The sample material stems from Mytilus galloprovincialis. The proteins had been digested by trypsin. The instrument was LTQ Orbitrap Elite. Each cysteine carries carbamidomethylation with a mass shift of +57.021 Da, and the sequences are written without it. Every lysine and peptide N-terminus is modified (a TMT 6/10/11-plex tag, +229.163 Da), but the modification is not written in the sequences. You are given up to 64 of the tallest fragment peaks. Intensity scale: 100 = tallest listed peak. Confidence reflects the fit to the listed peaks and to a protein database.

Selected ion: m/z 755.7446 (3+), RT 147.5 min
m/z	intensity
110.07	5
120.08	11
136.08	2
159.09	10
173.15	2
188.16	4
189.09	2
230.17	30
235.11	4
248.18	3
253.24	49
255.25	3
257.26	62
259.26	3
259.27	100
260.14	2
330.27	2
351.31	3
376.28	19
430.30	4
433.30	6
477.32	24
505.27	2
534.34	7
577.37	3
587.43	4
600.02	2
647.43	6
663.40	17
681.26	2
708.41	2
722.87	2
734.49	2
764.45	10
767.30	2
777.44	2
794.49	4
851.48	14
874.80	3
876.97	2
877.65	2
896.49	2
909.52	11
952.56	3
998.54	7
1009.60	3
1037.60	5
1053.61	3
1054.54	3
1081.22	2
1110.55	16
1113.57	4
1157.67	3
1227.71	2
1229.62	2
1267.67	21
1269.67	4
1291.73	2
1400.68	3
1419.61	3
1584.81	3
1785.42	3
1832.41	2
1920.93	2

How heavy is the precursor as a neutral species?
Applying (m/z − 1.00728) × 3 yields 2264.212 Da.

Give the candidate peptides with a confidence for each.
KFMSEADFSTWTK (confidence 0.99)

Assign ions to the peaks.
120.08 Imm-F, 159.09 Imm-W, 230.17 cleaved tag, 376.28 y1+, 477.32 y2+, 587.43 b1+, 663.40 y3+, 734.49 b2+, 764.45 y4+, 851.48 y5+, 952.56 b4+, 998.54 y6+, 1113.57 y7+, 1267.67 b7+, 1400.68 y10+, 1584.81 b10-H2O+

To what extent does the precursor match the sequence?
That is an error of 0.0 ppm, since the calculated m/z is 755.7446.

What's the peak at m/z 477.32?
m/z 477.32 = y2+; the last 2 residues (TK), charge 1+.

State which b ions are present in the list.
b1, b2, b4 and b7.

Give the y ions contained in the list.
y1, y2, y3, y4, y5, y6, y7 and y10.